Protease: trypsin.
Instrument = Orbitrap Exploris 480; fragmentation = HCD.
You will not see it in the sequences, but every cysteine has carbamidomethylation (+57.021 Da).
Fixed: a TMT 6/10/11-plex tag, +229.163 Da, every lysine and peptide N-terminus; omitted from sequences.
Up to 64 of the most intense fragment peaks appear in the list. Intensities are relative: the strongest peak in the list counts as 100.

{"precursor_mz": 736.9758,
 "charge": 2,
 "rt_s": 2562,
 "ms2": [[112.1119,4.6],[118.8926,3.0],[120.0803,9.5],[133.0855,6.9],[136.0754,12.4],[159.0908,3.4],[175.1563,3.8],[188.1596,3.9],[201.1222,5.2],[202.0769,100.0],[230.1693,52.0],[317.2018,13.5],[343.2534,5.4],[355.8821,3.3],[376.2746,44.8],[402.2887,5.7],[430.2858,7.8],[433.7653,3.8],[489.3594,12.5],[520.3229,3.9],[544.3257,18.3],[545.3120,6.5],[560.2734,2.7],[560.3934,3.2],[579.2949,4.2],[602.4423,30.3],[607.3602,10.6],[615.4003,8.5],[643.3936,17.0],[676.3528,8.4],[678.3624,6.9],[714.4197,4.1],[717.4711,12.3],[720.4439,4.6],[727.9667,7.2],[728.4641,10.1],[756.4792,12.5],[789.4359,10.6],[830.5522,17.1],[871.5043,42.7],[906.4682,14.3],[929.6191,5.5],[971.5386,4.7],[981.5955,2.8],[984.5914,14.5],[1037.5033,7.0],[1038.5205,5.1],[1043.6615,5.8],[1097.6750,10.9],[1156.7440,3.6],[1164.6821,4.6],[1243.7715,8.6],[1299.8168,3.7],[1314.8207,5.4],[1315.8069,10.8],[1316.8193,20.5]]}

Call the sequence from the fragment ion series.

The precursor has m/z 736.9758 and charge 2+, which gives a neutral mass of 1471.937 Da.

In the y series, reading runs from the C-terminus and begins at water plus a proton (19.018):
y1 376.2746: +357.2568 = K(+229.16)
y2 489.3594: +113.0848 = L/I
y3 602.4423: +113.0829 = L/I
y4 717.4711: +115.0288 = D
y5 830.5522: +113.0811 = L/I
y6 929.6191: +99.0669 = V
y7 1043.6615: +114.0424 = N
y8 1156.7440: +113.0825 = L/I
Going from the last y ion to the whole peptide (MH+): 316.20 = S with the terminal +229.16

b series, reading in from the N-terminus, initial value a proton (1.007):
b1 317.2018: +316.1945 = S with the terminal +229.16
b2 430.2858: +113.0840 = L/I
b3 544.3257: +114.0399 = N
b4 643.3936: +99.0679 = V
b5 756.4792: +113.0856 = L/I
b6 871.5043: +115.0251 = D
b7 984.5914: +113.0871 = L/I
b8 1097.6750: +113.0836 = L/I
End of the b ladder to MH+ - H2O: 357.26 = K(+229.16)

Assigned peptide SLNVIDLIK, theoretical mass 1471.938 Da. Telling L from I takes more than these masses.

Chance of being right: 0.99
Marked peaks: 230.17 -> cleaved tag, 317.20 -> b1, 376.27 -> y1, 402.29 -> a2, 430.29 -> b2, 489.36 -> y2, 544.33 -> b3, 602.44 -> y3, 615.40 -> a4, 643.39 -> b4, 717.47 -> y4, 727.97 -> precursor-H2O++, 728.46 -> precursor-NH3++, 756.48 -> b5, 830.55 -> y5, 871.50 -> b6, 929.62 -> y6, 984.59 -> b7, 1043.66 -> y7, 1097.68 -> b8, 1156.74 -> y8